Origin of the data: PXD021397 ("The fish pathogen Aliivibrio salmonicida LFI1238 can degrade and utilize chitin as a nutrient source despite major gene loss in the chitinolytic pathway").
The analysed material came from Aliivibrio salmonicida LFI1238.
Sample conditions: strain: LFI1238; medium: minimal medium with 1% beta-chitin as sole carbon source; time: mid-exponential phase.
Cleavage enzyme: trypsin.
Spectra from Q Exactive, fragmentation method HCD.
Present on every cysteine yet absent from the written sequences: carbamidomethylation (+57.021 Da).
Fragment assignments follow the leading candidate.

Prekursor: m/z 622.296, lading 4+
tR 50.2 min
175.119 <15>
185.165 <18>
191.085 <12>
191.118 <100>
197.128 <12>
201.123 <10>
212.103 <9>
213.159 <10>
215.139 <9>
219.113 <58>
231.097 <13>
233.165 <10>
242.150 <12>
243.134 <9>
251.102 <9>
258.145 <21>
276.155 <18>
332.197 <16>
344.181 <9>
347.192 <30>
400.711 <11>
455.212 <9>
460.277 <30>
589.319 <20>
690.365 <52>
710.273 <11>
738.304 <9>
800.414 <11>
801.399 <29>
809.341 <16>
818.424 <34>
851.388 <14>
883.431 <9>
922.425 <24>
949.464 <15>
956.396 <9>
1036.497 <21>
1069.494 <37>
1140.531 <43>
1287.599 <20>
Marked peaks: 191.12 is a2; 219.11 is b2; 690.37 is y6; 1140.53 is b11; 1069.49 is b10; 818.42 is y7; 460.28 is y4; 347.19 is y3; 801.40 is y7-NH3; 258.15 is y2-H2O; 1036.50 is y9; 1287.60 is b12; 589.32 is y5; 185.17 is int LV-CO; 276.16 is y2; 332.20 is b3; 949.46 is y8; 231.10 is int TE; 800.41 is y7-H2O; 400.71 is y7-H2O++; 213.16 is int LV; 215.14 is int EL-CO; 251.10 is int YS; 243.13 is int EL; 883.43 is b8; 344.18 is int TEL
Candidate sequences:
#1 AFLVDEHAADAFYSMQTELAEK (confident)
PTMs: none
Intensity explained: 79%
Backbone bonds with an ion: 14 of 21
Protein match: Periplasmic chaperone PpiD (VSAL_I0823, B6EHK8)
Position in protein: 378-399
Organism: Aliivibrio salmonicida
Order not shown by the fragments: A1-F2, V4-A8, A9-D10, E21-K22